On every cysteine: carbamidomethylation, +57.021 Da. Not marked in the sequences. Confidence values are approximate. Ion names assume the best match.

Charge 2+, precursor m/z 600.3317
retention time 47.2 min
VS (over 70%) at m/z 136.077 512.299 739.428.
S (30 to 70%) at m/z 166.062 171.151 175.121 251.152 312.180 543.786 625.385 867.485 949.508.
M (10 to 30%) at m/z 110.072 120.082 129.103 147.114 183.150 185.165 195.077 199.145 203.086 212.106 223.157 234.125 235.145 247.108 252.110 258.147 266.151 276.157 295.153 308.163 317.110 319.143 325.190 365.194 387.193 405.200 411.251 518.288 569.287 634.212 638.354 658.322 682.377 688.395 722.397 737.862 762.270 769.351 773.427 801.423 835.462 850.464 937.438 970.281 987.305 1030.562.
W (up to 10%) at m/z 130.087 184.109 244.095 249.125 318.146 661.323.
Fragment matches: 147.114 is y1 +K, 276.157 is y2 +E, 405.200 is y3 +Q(+0.98), 518.288 is y4 +I, 688.395 is y6 +GL, 835.462 is y7 +F, 949.508 is y8 +N, 543.786 is y9^2+ +H, 251.152 is b2 +IH, 365.194 is b3 +N, 569.287 is b5 +FG, 682.377 is b6 +L, 129.103 is y1-H2O, 130.087 is y1-NH3, 258.147 is y2-H2O, 387.193 is y3-H2O, 223.157 is a2, 319.143 is NFG internal, 110.072 is imm H, 120.082 is imm F
Peptide call: IHNFGLIQ(+0.98)EK
Posterior probability: 0.99
Formula: C55H86N14O16 | Theoretical neutral mass: 1198.6346 Da | Precursor error: +11.8 ppm | Intensity explained: 30% | Backbone bonds with an ion: 9 of 9 | Source protein: Very long-chain specific acyl-CoA dehydrogenase, mitochondrial (ACADVL, P49748) | Species: Homo sapiens

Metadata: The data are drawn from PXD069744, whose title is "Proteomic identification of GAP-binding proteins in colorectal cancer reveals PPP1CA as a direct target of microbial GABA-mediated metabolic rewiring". Species of origin: Homo sapiens. The study looks for proteins that bind glyceraldehyde-3-phosphate (GAP) in colorectal cancer cells, as part of work linking microbial GABA, TPI1-generated GAP and YAP signalling in obesity-associated colorectal cancer. RKO cell lysates were incubated with GAP or DMSO vehicle in a drug affinity responsive target stability (DARTS) experiment, with three replicates each, and analysed by label-free proteomics. Conditions of this sample: strain: RKO; material: cell lysate; health: colorectal cancer; treatment: glyceraldehyde 3-phosphate. Protein cleavage by trypsin. MS instrument: Orbitrap Fusion Lumos | fragmentation: HCD.